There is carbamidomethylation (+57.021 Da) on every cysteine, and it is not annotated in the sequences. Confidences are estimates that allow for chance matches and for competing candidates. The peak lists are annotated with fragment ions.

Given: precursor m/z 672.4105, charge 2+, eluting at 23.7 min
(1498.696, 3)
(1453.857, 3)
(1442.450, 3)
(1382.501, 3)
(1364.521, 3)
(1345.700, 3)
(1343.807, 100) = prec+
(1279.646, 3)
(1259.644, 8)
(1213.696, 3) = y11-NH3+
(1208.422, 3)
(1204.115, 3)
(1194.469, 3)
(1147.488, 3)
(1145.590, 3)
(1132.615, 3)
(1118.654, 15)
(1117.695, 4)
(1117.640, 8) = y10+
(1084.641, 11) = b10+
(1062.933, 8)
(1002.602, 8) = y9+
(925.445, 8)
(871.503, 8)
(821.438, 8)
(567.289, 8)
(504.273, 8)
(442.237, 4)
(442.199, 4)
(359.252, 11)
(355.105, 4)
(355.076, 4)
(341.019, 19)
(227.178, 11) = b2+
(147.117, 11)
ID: LLDLSLKSDVIK
How sure: 90%
Alternative assignments: none in contention
Modifications: none; Formula: C61H110N14O19; Monoisotopic mass: 1342.8072 Da; Explained intensity: 45%; Cleavages seen: 3 of 11; Neutral mass: 1342.806 Da; Residues the ladder does not order: L4-V10, I11-K12

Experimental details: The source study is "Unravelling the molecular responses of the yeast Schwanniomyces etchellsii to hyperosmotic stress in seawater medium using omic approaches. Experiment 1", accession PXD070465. enzyme=trypsin. Acquired on TripleTOF 6600+.